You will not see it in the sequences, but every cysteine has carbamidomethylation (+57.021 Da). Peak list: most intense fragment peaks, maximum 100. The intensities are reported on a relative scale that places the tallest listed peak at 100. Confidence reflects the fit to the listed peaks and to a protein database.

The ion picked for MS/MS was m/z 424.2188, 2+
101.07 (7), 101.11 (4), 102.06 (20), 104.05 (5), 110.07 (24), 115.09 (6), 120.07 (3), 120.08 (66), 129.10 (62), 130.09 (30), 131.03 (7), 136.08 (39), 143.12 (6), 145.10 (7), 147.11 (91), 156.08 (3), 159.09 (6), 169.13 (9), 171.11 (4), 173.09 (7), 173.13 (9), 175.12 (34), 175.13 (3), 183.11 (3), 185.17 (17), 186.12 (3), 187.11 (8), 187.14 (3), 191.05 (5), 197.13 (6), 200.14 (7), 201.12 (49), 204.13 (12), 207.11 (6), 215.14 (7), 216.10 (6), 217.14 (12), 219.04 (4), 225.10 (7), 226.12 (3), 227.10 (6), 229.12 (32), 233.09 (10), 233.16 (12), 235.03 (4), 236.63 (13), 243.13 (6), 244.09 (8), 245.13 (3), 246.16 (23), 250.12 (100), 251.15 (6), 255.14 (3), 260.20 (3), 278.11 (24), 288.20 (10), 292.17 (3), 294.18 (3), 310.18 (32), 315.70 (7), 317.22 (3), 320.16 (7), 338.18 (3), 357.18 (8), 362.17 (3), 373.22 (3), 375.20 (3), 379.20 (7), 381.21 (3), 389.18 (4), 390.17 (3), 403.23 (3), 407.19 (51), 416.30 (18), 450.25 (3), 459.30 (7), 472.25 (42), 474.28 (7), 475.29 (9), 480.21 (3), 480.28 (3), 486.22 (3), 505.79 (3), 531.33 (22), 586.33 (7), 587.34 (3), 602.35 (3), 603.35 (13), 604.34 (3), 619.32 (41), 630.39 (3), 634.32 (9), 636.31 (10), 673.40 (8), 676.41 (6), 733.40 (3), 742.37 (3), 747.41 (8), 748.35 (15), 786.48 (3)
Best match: VEFPEAR
Conf.: 99%
Other contenders: n/a
Modified residues: none; Elemental formula: C38H58N10O12; Precursor error: -0.6 ppm; Share of listed intensity explained: 27%; Cleavages seen: 6 of 6; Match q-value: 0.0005; Observed mass: 846.423 Da; Residues whose order the peaks leave open: none
Assignments: {"120.08": "imm. F", "201.12": "a2", "472.25": "y4", "619.32": "y5", "175.12": "y1", "229.12": "b2", "246.16": "y2", "102.06": "imm. E", "748.35": "y6", "236.63": "y4++", "375.20": "y3"}

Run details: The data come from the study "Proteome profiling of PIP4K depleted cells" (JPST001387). Species sampled: Homo sapiens. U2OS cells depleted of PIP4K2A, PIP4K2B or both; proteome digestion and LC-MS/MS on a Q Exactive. Sample conditions: strain: U2OS; material: cells. Cleaved with trypsin. Data were collected on Q Exactive.